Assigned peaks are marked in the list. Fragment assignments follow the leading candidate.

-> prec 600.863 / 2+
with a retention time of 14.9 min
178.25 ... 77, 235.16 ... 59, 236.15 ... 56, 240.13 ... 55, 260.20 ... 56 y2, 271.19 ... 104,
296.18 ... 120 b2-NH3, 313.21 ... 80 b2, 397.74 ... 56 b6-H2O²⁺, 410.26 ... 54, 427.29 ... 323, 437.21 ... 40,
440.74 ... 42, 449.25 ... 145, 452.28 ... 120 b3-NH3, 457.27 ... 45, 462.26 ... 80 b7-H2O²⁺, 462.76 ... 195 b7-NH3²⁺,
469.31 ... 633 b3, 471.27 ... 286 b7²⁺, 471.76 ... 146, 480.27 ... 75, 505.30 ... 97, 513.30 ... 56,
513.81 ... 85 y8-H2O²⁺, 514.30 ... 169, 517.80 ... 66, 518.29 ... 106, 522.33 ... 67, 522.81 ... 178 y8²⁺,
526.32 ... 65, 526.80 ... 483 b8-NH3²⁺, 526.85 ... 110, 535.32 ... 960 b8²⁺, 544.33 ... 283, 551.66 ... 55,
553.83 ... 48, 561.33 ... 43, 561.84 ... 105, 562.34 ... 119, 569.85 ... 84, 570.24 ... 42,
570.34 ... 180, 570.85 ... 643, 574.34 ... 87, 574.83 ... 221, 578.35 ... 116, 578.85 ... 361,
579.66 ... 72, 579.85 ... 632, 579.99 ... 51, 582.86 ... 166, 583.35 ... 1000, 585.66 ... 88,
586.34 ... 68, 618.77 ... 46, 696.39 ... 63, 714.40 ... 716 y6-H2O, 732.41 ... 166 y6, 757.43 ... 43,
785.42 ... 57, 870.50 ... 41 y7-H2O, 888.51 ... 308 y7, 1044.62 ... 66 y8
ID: RRRELTEKL
Probability: 99%
Modifications: none
Chemical formula: C50H93N19O15
Theoretical neutral mass: 1199.7099 Da
Source protein: Fos-related antigen 2 (FOSL2, P15408)
Protein's organism: Homo sapiens
Neutral mass: 1199.711 Da
Order not fixed by the main ion series: E4-E7

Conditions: organism=Homo sapiens. Sample details: material: CD34-enriched hematopoietic progenitor cells from mobilized blood; clinical group: benign (no hematological malignancy); extract: HLA class I peptides (W6/32 immunoaffinity); method: nano-LC-MS/MS, Orbitrap Fusion Lumos, CID, positive. Prep note: protease digestion skipped. Fragmentation | CID.